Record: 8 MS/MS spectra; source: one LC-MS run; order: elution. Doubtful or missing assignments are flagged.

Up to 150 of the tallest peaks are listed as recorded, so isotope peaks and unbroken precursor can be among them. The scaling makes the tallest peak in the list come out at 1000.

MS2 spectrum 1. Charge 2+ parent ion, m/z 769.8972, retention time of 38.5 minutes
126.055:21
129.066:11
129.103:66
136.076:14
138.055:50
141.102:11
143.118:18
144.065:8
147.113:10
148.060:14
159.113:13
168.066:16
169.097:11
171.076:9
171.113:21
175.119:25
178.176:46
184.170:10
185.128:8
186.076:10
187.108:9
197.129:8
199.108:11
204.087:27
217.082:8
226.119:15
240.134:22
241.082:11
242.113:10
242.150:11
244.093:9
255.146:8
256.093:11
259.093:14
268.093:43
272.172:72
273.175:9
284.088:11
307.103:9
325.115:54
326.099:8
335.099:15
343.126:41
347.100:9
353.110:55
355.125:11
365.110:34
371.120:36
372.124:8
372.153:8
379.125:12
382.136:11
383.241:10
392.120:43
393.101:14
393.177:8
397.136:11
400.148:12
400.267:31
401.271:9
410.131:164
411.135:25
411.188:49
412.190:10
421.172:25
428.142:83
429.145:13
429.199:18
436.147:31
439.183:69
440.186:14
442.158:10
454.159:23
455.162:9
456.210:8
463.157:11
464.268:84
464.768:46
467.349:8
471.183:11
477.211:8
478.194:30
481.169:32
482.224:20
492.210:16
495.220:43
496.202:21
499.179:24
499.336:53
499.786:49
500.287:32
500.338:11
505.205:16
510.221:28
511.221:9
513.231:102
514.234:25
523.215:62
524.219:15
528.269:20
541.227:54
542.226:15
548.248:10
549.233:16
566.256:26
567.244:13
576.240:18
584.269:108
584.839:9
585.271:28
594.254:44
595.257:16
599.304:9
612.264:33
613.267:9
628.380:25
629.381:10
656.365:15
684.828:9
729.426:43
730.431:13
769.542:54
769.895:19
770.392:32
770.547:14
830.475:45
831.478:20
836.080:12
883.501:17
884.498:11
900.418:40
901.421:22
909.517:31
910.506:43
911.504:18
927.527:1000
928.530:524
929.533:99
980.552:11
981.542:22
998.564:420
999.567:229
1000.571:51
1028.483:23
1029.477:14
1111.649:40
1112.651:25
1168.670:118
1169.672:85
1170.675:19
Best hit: GD(-h2o)ESGLAPTTEVKPR (0.65); else GDE(-h2o)SGLAPTTEVKPR (0.10); else GDES(-h2o)GLAPTTEVKPR (0.10)
Localization is not certain.
Neutral mass: 1537.780 Da
Ions assigned (first sequence):
mz,ion
175.119,y1 +R
272.172,y2 +P
400.267,y3 +K
499.336,y4 +V
628.380,y5 +E
729.426,y6 +T
830.475,y7 +T
927.527,y8 +P
464.268,y8++
998.564,y9 +A
499.786,y9++
1111.649,y10 +L
1168.670,y11 +G
584.839,y11++
284.088,b3 +GD(-h2o)E
371.120,b4 +S
428.142,b5 +G
541.227,b6 +L
612.264,b7 +A
255.146,y2-NH3
383.241,y3-NH3
909.517,y8-H2O
910.506,y8-NH3
980.552,y9-H2O
981.542,y9-NH3
353.110,b4-H2O
410.131,b5-H2O
523.215,b6-H2O
594.254,b7-H2O
256.093,a3
343.126,a4
400.148,a5
513.231,a6
584.269,a7
769.895,parent++
141.102,internal AP-CO
143.118,internal GL-CO
169.097,internal AP
171.113,internal GL
185.128,internal LA
199.108,internal PT
217.082,internal ES
242.150,internal GLA
429.199,internal PTTE
528.269,internal PTTEV
656.365,internal PTTEVK
273.175,y2 iso1
372.124,b4 iso1
401.271,y3 iso1
411.135,b5-H2O iso1
429.145,b5 iso1
464.768,y8++ iso1
500.287,y9++ iso1
500.338,y4 iso1
514.234,a6 iso1
524.219,b6-H2O iso1
542.226,b6 iso1
585.271,a7 iso1
595.257,b7-H2O iso1
613.267,b7 iso1
629.381,y5 iso1
730.431,y6 iso1
770.392,parent++ iso1
831.478,y7 iso1
911.504,y8-NH3 iso1
928.530,y8 iso1
929.533,y8 iso2
999.567,y9 iso1
1000.571,y9 iso2
1112.651,y10 iso1
1169.672,y11 iso1
1170.675,y11 iso2

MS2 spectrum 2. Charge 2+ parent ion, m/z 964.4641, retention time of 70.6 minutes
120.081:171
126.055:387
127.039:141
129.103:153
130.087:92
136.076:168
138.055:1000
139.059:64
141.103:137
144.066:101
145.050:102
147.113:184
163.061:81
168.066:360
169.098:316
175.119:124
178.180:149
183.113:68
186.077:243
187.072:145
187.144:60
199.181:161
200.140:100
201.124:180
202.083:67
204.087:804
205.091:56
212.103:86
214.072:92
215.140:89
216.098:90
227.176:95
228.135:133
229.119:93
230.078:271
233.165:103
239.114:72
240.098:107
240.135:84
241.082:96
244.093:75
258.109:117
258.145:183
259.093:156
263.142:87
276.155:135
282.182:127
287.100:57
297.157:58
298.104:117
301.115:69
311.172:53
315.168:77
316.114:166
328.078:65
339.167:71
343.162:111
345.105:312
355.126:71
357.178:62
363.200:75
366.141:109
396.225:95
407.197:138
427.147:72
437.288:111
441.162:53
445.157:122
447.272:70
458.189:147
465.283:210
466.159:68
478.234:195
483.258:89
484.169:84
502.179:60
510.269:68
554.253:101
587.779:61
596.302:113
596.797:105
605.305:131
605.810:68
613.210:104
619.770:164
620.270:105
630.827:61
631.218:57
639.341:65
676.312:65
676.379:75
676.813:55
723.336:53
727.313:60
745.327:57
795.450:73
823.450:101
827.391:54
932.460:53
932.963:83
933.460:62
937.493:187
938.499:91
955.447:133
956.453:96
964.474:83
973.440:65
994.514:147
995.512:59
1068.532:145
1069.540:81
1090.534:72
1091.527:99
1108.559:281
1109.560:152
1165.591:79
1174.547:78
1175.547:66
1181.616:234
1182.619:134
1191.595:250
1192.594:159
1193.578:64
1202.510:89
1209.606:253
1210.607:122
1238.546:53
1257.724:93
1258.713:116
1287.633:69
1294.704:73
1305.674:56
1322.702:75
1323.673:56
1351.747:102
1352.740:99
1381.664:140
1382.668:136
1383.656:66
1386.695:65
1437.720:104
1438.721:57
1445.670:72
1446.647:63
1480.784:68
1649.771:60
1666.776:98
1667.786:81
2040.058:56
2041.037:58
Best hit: PAINSPGHM(ox)DAMLVAMEK (0.60); else PAINSP(ox)GHMDAMLVAMEK (0.20); else PAINSPGHMDAM(ox)LVAMEK (0.15)
Localization is not certain.
Neutral mass: 1926.914 Da
Ions assigned (first sequence):
mz,ion
147.113,y1 +K
276.155,y2 +E
407.197,y3 +M
478.234,y4 +A
1445.670,y13
723.336,y13++
169.098,b2 +PA
282.182,b3 +I
396.225,b4 +N
483.258,b5 +S
554.253,b11++
619.770,b12++ +M
676.312,b13++ +L
129.103,y1-H2O
130.087,y1-NH3
258.145,y2-H2O
1090.534,y10-CH4SO
1381.664,y13-CH4SO
1386.695,b14-CH4SO
141.103,a2
932.460,parent-CH4SO++
955.447,parent-H2O++
620.270,b12++ iso1
676.813,b13++ iso1
932.963,parent-CH4SO++ iso1
933.460,parent-CH4SO++ iso2
1382.668,y13-CH4SO iso1

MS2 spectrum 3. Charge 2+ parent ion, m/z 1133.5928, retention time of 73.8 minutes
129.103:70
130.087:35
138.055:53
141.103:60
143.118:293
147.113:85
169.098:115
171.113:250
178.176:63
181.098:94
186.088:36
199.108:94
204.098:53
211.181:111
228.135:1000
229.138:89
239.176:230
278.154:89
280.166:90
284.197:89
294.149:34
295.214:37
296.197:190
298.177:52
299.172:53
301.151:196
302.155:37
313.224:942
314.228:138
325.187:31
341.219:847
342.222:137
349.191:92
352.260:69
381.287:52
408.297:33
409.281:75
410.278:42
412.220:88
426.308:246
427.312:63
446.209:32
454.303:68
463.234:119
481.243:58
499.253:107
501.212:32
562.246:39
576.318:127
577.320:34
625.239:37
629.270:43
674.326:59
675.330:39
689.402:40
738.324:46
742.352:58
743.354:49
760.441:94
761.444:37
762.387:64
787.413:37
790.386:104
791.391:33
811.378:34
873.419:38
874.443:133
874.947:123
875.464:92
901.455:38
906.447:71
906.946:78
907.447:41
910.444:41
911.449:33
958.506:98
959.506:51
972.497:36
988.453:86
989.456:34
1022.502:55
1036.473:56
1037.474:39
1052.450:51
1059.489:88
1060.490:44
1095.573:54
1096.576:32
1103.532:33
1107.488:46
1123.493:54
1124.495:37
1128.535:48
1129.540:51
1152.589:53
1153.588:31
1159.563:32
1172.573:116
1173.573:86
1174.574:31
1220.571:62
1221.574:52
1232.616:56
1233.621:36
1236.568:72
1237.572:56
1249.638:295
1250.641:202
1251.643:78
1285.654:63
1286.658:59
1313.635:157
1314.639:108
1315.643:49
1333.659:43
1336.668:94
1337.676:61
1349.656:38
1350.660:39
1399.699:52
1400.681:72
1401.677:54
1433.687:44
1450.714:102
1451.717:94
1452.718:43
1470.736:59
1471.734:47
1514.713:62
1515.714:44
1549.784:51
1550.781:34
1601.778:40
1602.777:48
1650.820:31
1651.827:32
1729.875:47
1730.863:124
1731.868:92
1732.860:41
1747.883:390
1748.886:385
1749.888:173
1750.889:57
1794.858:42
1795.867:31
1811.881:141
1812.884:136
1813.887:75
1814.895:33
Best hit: GIGLIPTVNSPGHM(ox)DAILNAMK isolated at M+1 (0.99)
Chemical formula: C98H165N27O30S2; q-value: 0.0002; Neutral mass: 2265.171 Da (M+1 peak)
Ions assigned:
mz,ion
147.113,y1 +K
278.154,y2 +M
349.191,y3 +A
463.234,y4 +N
576.318,y5 +L
689.402,y6 +I
760.441,y7 +A
875.464,y8 +D
1022.502,y9 +M(ox)
1159.563,y10 +H
1313.635,y12 +PG
1400.681,y13 +S
1514.713,y14 +N
1811.881,y17 +PTV
906.447,y17++
171.113,b2 +GI
228.135,b3 +G
341.219,b4 +L
454.303,b5 +I
129.103,y1-H2O
130.087,y1-NH3
446.209,y4-NH3
958.506,y9-CH4SO
1152.589,y11-CH4SO
1249.638,y12-CH4SO
1336.668,y13-CH4SO
1450.714,y14-CH4SO
1549.784,y15-CH4SO
1650.820,y16-CH4SO
1747.883,y17-CH4SO
1794.858,y17-NH3
874.443,y17-CH4SO++
1095.573,y21-H2O++
143.118,a2
313.224,a4
426.308,a5
280.166,internal PTV-H2O
284.197,internal IGL
298.177,internal PTV
299.172,internal LNA
301.151,internal VNS
412.220,internal PTVN
499.253,internal PTVNS
625.239,internal PGHM(ox)DA
229.138,b3 iso1
302.155,internal VNS iso1
314.228,a4 iso1
342.222,b4 iso1
427.312,a5 iso1
577.320,y5 iso1
761.444,y7 iso1
874.947,y17-CH4SO++ iso1
906.946,y17++ iso1
907.447,y17++ iso2
959.506,y9-CH4SO iso1
1153.588,y11-CH4SO iso1
1250.641,y12-CH4SO iso1
1251.643,y12-CH4SO iso2
1314.639,y12 iso1
1315.643,y12 iso2
1337.676,y13-CH4SO iso1
1401.677,y13 iso1
1451.717,y14-CH4SO iso1
1452.718,y14-CH4SO iso2
1515.714,y14 iso1
1550.781,y15-CH4SO iso1
1651.827,y16-CH4SO iso1
1748.886,y17-CH4SO iso1
1749.888,y17-CH4SO iso2
1750.889,y17-CH4SO iso3
1795.867,y17-NH3 iso1
1812.884,y17 iso1
1813.887,y17 iso2
1814.895,y17 iso3

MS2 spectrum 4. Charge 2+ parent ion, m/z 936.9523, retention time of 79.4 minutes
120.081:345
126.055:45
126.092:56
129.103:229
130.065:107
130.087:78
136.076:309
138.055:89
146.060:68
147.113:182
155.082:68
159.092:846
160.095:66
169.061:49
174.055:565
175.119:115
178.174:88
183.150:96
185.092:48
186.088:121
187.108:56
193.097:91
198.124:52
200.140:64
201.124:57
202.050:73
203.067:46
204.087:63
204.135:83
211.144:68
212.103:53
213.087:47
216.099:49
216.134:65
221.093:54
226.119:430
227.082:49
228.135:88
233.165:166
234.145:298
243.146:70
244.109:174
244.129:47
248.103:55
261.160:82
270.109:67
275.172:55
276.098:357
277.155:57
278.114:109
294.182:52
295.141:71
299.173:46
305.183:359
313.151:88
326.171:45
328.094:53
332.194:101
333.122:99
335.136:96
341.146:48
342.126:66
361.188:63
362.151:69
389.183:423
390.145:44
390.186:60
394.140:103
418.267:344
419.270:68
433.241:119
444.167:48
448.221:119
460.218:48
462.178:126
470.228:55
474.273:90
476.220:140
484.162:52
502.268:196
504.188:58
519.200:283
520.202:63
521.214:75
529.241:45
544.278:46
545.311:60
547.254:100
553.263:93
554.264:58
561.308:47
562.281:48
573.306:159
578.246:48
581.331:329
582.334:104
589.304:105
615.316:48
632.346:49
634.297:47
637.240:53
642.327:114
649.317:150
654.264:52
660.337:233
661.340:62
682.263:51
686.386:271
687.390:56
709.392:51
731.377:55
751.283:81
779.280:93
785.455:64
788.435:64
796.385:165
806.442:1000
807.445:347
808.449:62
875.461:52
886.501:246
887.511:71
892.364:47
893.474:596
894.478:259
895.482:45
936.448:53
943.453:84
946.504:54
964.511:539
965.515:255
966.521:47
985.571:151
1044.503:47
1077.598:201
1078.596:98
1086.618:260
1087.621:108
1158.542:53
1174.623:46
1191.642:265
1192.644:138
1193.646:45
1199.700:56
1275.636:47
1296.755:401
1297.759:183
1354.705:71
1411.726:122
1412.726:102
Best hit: GW(diox)WGYNLASPQYLASK (0.55); else GWW(diox)GYNLASPQYLASK (0.35)
Localization is not certain.
Neutral mass: 1871.890 Da
Ions assigned (first sequence):
mz,ion
147.113,y1 +K
234.145,y2 +S
305.183,y3 +A
418.267,y4 +L
581.331,y5 +Y
709.392,y6 +Q
806.442,y7 +P
893.474,y8 +S
964.511,y9 +A
1077.598,y10 +L
1191.642,y11 +N
1354.705,y12 +Y
1411.726,y13 +G
276.098,b2 +GW(diox)
462.178,b3 +W
519.200,b4 +G
682.263,b5 +Y
129.103,y1-H2O
130.087,y1-NH3
216.134,y2-H2O
788.435,y7-H2O
875.461,y8-H2O
946.504,y9-H2O
1174.623,y11-NH3
444.167,b3-H2O
779.280,b6-NH3
892.364,b7-NH3
248.103,a2
654.264,a5
185.092,internal SP
193.097,internal GY-CO
198.124,internal PQ-CO
200.140,internal NL-CO
221.093,internal GY
226.119,internal PQ
228.135,internal NL
244.109,internal WG
277.155,internal YL
278.114,internal YN
295.141,internal SPQ-H2O
299.173,internal NLA
313.151,internal SPQ
335.136,internal GYN
389.183,internal PQY
448.221,internal GYNL
502.268,internal PQYL
521.214,internal WGYN
573.306,internal PQYLA
660.337,internal PQYLAS
136.076,Imm-Y
159.092,Imm-W
160.095,Imm-W iso1
390.186,internal PQY iso1
419.270,y4 iso1
520.202,b4 iso1
582.334,y5 iso1
661.340,internal PQYLAS iso1
807.445,y7 iso1
808.449,y7 iso2
894.478,y8 iso1
895.482,y8 iso2
965.515,y9 iso1
966.521,y9 iso2
1078.596,y10 iso1
1192.644,y11 iso1
1193.646,y11 iso2
1412.726,y13 iso1

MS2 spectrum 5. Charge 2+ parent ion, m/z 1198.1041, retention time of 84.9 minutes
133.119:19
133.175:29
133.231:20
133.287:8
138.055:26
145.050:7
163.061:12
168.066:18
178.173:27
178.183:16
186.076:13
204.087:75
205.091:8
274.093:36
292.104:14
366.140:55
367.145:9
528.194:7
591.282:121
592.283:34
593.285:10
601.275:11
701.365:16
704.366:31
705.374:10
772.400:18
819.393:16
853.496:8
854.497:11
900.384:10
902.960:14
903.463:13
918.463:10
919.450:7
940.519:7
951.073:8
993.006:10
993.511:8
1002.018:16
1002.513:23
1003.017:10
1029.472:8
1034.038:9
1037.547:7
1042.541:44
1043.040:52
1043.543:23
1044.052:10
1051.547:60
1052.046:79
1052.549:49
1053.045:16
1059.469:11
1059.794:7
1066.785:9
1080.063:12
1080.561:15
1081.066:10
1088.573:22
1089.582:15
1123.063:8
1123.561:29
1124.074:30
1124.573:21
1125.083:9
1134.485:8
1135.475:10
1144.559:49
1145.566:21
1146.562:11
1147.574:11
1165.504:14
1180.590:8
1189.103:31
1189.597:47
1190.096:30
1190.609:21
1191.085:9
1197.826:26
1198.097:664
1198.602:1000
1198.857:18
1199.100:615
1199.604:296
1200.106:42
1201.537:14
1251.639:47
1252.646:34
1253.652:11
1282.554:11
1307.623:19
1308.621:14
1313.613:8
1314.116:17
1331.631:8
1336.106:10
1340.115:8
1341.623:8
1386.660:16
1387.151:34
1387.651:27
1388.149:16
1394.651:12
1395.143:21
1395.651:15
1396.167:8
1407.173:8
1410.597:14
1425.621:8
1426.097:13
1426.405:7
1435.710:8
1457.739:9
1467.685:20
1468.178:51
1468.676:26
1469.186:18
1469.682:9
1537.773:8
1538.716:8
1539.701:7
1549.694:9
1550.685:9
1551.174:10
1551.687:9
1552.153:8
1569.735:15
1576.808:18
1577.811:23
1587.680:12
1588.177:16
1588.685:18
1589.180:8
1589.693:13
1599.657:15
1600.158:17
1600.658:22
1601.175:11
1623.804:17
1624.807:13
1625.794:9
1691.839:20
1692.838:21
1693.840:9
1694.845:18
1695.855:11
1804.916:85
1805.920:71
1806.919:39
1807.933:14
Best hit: TPFNQLASTKYPEVDLPTVGSM (0.99)
Chemical formula: C107H167N25O35S; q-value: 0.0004; Neutral mass: 2394.194 Da
Ions assigned:
mz,ion
591.282,y6
704.366,y7 +L
819.393,y8 +D
918.463,y9 +V
1144.559,y11 +PE
1307.623,y12 +Y
1435.710,y13 +K
1623.804,y15 +ST
1694.845,y16 +A
1147.574,y21++
701.365,b6
772.400,b7 +A
1088.573,b10 +STK
1251.639,b11 +Y
1576.808,b14 +PEV
1691.839,b15 +D
1804.916,b16 +L
902.960,b16++
1002.018,b18++ +PT
1051.547,b19++ +V
1080.063,b20++ +G
993.006,b18-H2O++
1042.541,b19-H2O++
1189.103,parent-H2O++
1198.097,parent++
592.283,y6 iso1
593.285,y6 iso2
705.374,y7 iso1
903.463,b16++ iso1
993.511,b18-H2O++ iso1
1002.513,b18++ iso1
1003.017,b18++ iso2
1043.040,b19-H2O++ iso1
1043.543,b19-H2O++ iso2
1044.052,b19-H2O++ iso3
1052.046,b19++ iso1
1052.549,b19++ iso2
1053.045,b19++ iso3
1080.561,b20++ iso1
1081.066,b20++ iso2
1089.582,b10 iso1
1145.566,y11 iso1
1146.562,y11 iso2
1189.597,parent-H2O++ iso1
1190.096,parent-H2O++ iso2
1198.602,parent++ iso1
1199.100,parent++ iso2
1199.604,parent++ iso3
1252.646,b11 iso1
1253.652,b11 iso2
1308.621,y12 iso1
1577.811,b14 iso1
1624.807,y15 iso1
1692.838,b15 iso1
1693.840,b15 iso2
1695.855,y16 iso1
1805.920,b16 iso1
1806.919,b16 iso2
1807.933,b16 iso3

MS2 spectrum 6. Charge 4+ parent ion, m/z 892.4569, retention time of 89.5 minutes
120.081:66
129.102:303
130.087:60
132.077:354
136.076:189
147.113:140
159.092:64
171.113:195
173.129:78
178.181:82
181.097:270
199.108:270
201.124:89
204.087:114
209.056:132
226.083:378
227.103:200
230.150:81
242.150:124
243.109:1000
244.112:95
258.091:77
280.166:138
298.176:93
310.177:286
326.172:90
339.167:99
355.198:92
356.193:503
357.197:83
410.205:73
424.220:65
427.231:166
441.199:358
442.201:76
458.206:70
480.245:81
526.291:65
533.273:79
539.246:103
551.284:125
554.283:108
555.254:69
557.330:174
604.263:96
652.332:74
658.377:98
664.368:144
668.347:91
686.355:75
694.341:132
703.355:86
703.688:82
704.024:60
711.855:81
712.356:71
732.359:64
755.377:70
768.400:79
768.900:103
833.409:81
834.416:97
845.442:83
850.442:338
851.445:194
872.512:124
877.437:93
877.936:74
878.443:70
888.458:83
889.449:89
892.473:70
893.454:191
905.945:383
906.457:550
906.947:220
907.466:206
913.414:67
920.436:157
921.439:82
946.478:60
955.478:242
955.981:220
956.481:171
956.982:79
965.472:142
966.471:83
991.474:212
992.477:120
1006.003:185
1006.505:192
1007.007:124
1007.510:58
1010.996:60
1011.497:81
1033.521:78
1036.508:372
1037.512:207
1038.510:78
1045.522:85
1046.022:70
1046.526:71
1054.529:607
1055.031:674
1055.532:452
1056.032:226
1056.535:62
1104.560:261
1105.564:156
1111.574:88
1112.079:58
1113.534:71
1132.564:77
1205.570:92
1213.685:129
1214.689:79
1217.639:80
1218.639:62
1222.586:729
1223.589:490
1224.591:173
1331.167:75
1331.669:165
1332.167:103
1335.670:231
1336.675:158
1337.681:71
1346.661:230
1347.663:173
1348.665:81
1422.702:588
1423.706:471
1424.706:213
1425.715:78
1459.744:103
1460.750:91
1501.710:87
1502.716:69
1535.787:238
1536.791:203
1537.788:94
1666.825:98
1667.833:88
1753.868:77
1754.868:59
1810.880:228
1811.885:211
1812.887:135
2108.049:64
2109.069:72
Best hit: NQLASTKYPEVDLPTVGSMLSIWADRPSAEYK (0.99)
Chemical formula: C159H248N40O51S; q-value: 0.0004; Neutral mass: 3565.798 Da
Ions assigned:
mz,ion
147.113,y1 +K
310.177,y2 +Y
694.341,y6
850.442,y7 +R
965.472,y8 +D
1036.508,y9 +A
1222.586,y10 +W
1335.670,y11 +I
1422.702,y12 +S
711.855,y12++
1535.787,y13 +L
768.400,y13++
1666.825,y14 +M
1753.868,y15 +S
877.437,y15++
1810.880,y16 +G
905.945,y16++
955.478,y17++ +V
1006.003,y18++ +T
2108.049,y19 +P
1054.529,y19++
703.355,y19+++
1331.167,y24++
243.109,b2 +NQ
356.193,b3 +L
427.231,b4 +A
1132.564,b10
1346.661,b12 +VD
1459.744,b13 +L
129.102,y1-H2O
130.087,y1-NH3
833.409,y7-NH3
1205.570,y10-NH3
946.478,y17-H2O++
1045.522,y19-H2O++
226.083,b2-NH3
339.167,b3-NH3
410.205,b4-NH3
888.458,b8-H2O
889.449,b8-NH3
171.113,internal PT-CO
173.129,internal TV-CO
181.097,internal PT-H2O
199.108,internal PT
201.124,internal TV
227.103,internal PE
230.150,internal TK
242.150,internal QL
280.166,internal PTV-H2O
298.176,internal PTV
326.172,internal PEV
355.198,internal PTVG
441.199,internal PEVD
480.245,internal STKY
554.283,internal PEVDL
136.076,Imm-Y
159.092,Imm-W
244.112,b2 iso1
357.197,b3 iso1
442.201,internal PEVD iso1
703.688,y19+++ iso1
704.024,y19+++ iso2
712.356,y12++ iso1
768.900,y13++ iso1
851.445,y7 iso1
877.936,y15++ iso1
878.443,y15++ iso2
955.981,y17++ iso1
956.481,y17++ iso2
956.982,y17++ iso3
966.471,y8 iso1
1006.505,y18++ iso1
1007.007,y18++ iso2
1007.510,y18++ iso3
1037.512,y9 iso1
1038.510,y9 iso2
1046.022,y19-H2O++ iso1
1046.526,y19-H2O++ iso2
1055.031,y19++ iso1
1055.532,y19++ iso2
1056.032,y19++ iso3
1223.589,y10 iso1
1224.591,y10 iso2
1331.669,y24++ iso1
1332.167,y24++ iso2
1336.675,y11 iso1
1337.681,y11 iso2
1347.663,b12 iso1
1348.665,b12 iso2
1423.706,y12 iso1
1424.706,y12 iso2
1425.715,y12 iso3
1460.750,b13 iso1
1536.791,y13 iso1
1537.788,y13 iso2
1667.833,y14 iso1
1754.868,y15 iso1
1811.885,y16 iso1
1812.887,y16 iso2
2109.069,y19 iso1

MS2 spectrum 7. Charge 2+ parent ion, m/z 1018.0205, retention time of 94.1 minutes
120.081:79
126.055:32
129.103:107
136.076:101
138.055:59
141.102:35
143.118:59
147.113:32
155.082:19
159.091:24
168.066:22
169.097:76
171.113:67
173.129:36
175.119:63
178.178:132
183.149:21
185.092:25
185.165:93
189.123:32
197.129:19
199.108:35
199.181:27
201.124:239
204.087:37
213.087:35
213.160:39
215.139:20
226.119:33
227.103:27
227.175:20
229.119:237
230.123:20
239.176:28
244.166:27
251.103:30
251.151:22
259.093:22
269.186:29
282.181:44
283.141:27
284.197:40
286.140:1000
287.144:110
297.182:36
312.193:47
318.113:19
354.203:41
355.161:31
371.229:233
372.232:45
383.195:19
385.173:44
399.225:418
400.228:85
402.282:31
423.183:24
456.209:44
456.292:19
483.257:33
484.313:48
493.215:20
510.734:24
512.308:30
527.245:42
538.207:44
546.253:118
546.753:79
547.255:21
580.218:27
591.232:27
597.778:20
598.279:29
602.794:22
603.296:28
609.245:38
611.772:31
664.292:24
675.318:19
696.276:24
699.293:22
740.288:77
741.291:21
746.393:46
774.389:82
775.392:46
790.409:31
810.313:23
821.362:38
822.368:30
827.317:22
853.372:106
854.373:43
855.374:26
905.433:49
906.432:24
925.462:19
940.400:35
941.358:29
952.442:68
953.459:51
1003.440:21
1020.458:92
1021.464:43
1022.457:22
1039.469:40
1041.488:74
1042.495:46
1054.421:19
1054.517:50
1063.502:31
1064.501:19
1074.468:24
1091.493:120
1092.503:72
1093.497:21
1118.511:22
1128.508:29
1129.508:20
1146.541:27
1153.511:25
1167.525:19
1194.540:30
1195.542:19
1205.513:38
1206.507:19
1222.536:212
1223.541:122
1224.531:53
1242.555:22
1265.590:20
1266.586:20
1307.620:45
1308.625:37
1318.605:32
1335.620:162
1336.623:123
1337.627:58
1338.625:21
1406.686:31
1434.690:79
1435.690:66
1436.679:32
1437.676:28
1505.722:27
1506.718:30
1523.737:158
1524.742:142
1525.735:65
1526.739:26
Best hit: DIGLIPAINSPGHMDAMLVA (0.80)
Neutral mass: 2034.026 Da
Ions assigned:
mz,ion
189.123,y2 +VA
1041.488,y10
1242.555,y12 +NS
1523.737,y15 +PAI
229.119,b2 +DI
286.140,b3 +G
399.225,b4 +L
512.308,b5 +I
171.113,y2-H2O
284.197,y3-H2O
1505.722,y15-H2O
1506.718,y15-NH3
201.124,a2
371.229,a4
484.313,a5
282.181,internal IPA
318.113,internal MDA
423.183,internal PGHM
483.257,internal PAINS
538.207,internal PGHMD
609.245,internal PGHMDA
230.123,b2 iso1
287.144,b3 iso1
372.232,a4 iso1
400.228,b4 iso1
1042.495,y10 iso1
1524.742,y15 iso1
1525.735,y15 iso2
1526.739,y15 iso3

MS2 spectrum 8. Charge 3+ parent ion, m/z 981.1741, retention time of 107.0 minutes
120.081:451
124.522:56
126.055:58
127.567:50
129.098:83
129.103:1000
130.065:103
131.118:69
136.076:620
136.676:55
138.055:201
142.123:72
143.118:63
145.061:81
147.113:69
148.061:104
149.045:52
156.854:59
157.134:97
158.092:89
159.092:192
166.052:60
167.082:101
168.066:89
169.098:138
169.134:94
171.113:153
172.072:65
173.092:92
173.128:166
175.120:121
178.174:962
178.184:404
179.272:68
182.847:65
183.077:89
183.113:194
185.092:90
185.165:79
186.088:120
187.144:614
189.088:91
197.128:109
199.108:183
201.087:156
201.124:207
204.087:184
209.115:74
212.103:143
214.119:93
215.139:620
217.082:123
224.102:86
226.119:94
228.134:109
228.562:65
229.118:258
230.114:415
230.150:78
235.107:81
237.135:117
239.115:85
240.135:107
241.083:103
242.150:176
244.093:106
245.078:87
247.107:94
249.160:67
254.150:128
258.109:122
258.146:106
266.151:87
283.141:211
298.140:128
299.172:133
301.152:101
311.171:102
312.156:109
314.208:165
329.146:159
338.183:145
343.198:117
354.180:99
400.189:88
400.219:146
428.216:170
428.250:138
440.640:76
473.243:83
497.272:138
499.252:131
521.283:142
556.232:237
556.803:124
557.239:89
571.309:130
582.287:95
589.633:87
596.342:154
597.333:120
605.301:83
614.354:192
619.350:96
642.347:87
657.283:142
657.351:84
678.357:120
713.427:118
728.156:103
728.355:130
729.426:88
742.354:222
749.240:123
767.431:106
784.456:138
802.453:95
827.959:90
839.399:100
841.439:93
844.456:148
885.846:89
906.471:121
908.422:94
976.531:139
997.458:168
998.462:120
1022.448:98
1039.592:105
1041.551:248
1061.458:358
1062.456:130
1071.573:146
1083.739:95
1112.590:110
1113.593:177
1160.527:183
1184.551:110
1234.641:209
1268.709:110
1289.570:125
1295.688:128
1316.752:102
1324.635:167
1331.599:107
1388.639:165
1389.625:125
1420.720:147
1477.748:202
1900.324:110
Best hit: TLVNSVVAQEAVTQIVEVGTM(ox)VTHVGDE (0.99)
Chemical formula: C125H209N33O46S; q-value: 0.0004; Neutral mass: 2940.500 Da
Ions assigned:
mz,ion
148.061,y1 +E
556.232,y5
657.283,y6 +T
329.146,y6++
1061.458,y10
1160.527,y11 +V
1289.570,y12 +E
1388.639,y13 +V
1420.720,y27++
215.139,b2 +TL
314.208,b3 +V
428.250,b4 +N
614.354,b6 +SV
713.427,b7 +V
784.456,b8 +A
1041.551,b10 +QE
1112.590,b11 +A
245.078,y2-H2O
997.458,y10-CH4SO
1324.635,y13-CH4SO
742.354,y14-H2O++
197.128,b2-H2O
497.272,b5-H2O
596.342,b6-H2O
767.431,b8-NH3
1295.688,b13-NH3
187.144,a2
240.135,internal VGT-H2O
258.146,internal VGT
283.141,internal VNS-H2O
299.172,internal VAQ
301.152,internal VNS
338.183,internal VTH
343.198,internal TQI
400.219,internal VNSV
428.216,internal VAQE
557.239,y5 iso1
998.462,y10-CH4SO iso1
1062.456,y10 iso1

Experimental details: Proteins were cut into peptides with trypsin. Instrument: Orbitrap Fusion Lumos (fragmentation by HCD).